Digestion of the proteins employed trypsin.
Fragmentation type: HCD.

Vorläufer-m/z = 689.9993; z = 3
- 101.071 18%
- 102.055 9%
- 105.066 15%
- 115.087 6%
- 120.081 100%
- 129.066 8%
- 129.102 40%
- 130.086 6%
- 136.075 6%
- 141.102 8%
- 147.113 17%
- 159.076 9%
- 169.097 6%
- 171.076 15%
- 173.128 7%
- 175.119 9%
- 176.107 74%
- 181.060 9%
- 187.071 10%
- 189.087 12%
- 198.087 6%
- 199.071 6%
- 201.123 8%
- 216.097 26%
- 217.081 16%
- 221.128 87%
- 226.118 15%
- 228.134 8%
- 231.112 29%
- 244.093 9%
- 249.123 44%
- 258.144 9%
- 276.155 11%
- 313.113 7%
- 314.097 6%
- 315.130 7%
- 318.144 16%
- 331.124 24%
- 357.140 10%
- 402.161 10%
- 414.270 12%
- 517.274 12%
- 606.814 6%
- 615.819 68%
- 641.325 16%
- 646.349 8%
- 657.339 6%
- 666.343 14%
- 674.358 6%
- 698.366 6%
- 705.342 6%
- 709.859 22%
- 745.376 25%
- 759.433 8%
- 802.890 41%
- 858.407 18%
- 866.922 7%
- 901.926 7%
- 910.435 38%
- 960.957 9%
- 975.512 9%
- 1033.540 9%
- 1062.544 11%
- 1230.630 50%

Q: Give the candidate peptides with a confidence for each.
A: FTSQDASTPASSELNKQEK
Assignment confidence: 99%

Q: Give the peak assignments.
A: 120.081 -> imm(F); 221.128 -> a2; 615.819 -> y11++; 1230.630 -> y11; 249.123 -> b2; 802.890 -> y15++; 129.102 -> y1-H2O; 910.435 -> y17++; 231.112 -> b2-H2O; 216.097 -> int SQ; 745.376 -> y14++; 331.124 -> int SQD; 709.859 -> y13++; 858.407 -> y16-NH3++; 101.071 -> imm(Q); 147.113 -> y1; 318.144 -> b3-H2O; 217.081 -> int SE; 171.076 -> int TS-H2O; 666.343 -> y12++; 189.087 -> int TS; 1062.544 -> y9; 276.155 -> y2; 187.071 -> int DA; 402.161 -> int SQDA; 159.076 -> int AS; 102.055 -> imm(E); 960.957 -> y18++; 244.093 -> int QD; 258.144 -> y2-H2O; 975.512 -> y8; 646.349 -> y5; 141.102 -> int PA-CO; 228.134 -> int LN; 759.433 -> y6; 315.130 -> int QDA; 866.922 -> y16++; 901.926 -> y17-NH3++; 313.113 -> int SQD-H2O; 130.086 -> y1-NH3; 169.097 -> int PA; 657.339 -> y12-H2O++; 199.071 -> int SE-H2O; 198.087 -> int SQ-H2O; 606.814 -> y11-H2O++

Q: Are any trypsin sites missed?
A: Cleavage was missed after K16, for a total of 1.

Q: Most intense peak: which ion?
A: For m/z 120.081, the assignment is imm(F): the immonium ion of phenylalanine.

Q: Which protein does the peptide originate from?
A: Claspin (CLSPN, Q9HAW4), residues 948 to 966.

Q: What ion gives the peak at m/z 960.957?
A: m/z 960.957 represents y18++, namely the last 18 residues (TSQDASTPASSELNKQEK), charge 2+.